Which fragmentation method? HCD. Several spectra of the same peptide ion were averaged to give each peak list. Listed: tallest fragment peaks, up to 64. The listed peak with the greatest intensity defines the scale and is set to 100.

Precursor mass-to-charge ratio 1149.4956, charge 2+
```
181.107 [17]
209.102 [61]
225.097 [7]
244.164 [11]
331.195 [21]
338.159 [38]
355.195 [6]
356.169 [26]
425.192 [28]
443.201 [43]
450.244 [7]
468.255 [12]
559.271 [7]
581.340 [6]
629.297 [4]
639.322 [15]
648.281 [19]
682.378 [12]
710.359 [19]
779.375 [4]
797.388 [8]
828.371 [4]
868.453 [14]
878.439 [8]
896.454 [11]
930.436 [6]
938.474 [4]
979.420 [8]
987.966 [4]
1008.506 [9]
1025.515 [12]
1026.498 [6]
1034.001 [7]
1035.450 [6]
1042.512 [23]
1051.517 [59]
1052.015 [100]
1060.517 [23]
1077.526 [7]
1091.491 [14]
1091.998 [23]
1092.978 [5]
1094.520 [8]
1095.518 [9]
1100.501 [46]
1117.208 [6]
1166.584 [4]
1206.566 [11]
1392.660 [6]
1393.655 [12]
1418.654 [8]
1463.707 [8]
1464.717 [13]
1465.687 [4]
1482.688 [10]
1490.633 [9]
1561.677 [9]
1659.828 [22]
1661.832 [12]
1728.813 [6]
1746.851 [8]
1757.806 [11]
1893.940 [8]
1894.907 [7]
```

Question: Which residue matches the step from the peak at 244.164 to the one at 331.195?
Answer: Delta = 87.031; match: serine (S) (residue mass 87.032).

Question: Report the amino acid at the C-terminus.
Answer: Lysine (K)

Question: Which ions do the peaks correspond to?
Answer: 244.164 (y2 +PK) | 331.195 (y3 +S) | 468.255 (y4 +H) | 581.340 (y5 +L) | 682.378 (y6 +T) | 868.453 (y8 +GE) | 1035.450 (y9 +S(ph)) | 209.102 (b2 +HA) | 356.169 (b3 +F) | 443.201 (b4 +S) | 639.322 (b6 +PV) | 710.359 (b7 +A) | 797.388 (b8 +S) | 896.454 (b9 +V) | 1025.515 (b10 +E) | 450.244 (y4-H2O) | 1008.506 (y10-H3PO4) | 1490.633 (y14-H3PO4) | 1561.677 (y15-H3PO4) | 1757.806 (y17-H3PO4) | 338.159 (b3-H2O) | 425.192 (b4-H2O) | 779.375 (b8-H2O) | 878.439 (b9-H2O) | 1094.520 (b11-H3PO4) | 181.107 (a2) | 1100.501 (precursor-H3PO4++) | 225.097 (int(HS)) | 355.195 (int(SPVA)) | 1095.518 (b11-H3PO4 isotope)

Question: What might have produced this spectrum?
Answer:
1) HAFSPVASVES(ph)AS(ph)GETLHSPK [high, 99%]

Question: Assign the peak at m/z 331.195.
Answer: The peak at m/z 331.195 is y3: the last 3 residues (SPK), charge 1+.

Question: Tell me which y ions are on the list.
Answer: y2, y3, y4, y5, y6, y8 and y9.

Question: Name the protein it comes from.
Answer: Alpha-2-HS-glycoprotein (Ahsg, P29699), residues 302 to 322.